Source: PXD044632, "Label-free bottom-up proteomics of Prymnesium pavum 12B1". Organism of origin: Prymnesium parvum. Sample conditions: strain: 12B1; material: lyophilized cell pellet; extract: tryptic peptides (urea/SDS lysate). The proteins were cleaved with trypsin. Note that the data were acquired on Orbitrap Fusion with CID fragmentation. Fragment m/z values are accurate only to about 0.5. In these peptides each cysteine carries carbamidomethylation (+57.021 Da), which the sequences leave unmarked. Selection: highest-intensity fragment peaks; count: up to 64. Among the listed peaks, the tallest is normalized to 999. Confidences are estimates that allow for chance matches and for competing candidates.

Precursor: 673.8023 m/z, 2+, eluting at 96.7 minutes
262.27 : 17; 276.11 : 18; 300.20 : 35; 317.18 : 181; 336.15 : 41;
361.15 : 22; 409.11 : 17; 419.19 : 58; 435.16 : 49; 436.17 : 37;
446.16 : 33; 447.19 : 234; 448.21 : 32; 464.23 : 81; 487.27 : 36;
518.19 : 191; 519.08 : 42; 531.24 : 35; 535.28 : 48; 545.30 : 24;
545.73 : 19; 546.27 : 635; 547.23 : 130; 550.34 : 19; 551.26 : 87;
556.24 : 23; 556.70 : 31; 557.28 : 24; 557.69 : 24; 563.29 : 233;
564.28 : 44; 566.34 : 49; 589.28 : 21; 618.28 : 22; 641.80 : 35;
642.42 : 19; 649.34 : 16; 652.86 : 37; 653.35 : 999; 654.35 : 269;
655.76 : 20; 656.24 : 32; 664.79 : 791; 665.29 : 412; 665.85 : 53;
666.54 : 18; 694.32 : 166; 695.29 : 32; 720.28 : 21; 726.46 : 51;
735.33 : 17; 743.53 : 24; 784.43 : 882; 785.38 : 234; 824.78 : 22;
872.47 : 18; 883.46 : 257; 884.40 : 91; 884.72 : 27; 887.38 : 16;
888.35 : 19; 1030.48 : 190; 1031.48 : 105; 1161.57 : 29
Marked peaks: 262.27 y2, 556.24 y4, 653.35 y5, 784.43 y6, 883.46 y7, 1030.48 y8, 1161.57 y9, 317.18 b3, 464.23 b4, 563.29 b5, 694.32 b6, 300.20 b3-NH3, 446.16 b4-H2O, 447.19 b4-NH3, 545.30 b5-H2O, 546.27 b5-NH3, 535.28 a5, 664.79 parent-H2O 2+, 448.21 b4-NH3 isotope, 547.23 b5-NH3 isotope, 564.28 b5 isotope, 654.35 y5 isotope, 695.29 b6 isotope, 785.38 y6 isotope, 884.40 y7 isotope, 1031.48 y8 isotope
Likeliest peptide: QGMFVMPFM(+15.99)SR
Posterior probability: 0.99
Chemical formula: C59H91N15O15S3
Error: -6.0 ppm
Share of listed intensity explained: 77%
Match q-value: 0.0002
From protein: Photosystem II CP47 reaction center protein (psbB, Q2WEE6)
Taxon: Prymnesium parvum
Observed mass: 1345.590 Da
Residues the ladder does not order: Q1-G2, F8-M9, S10-R11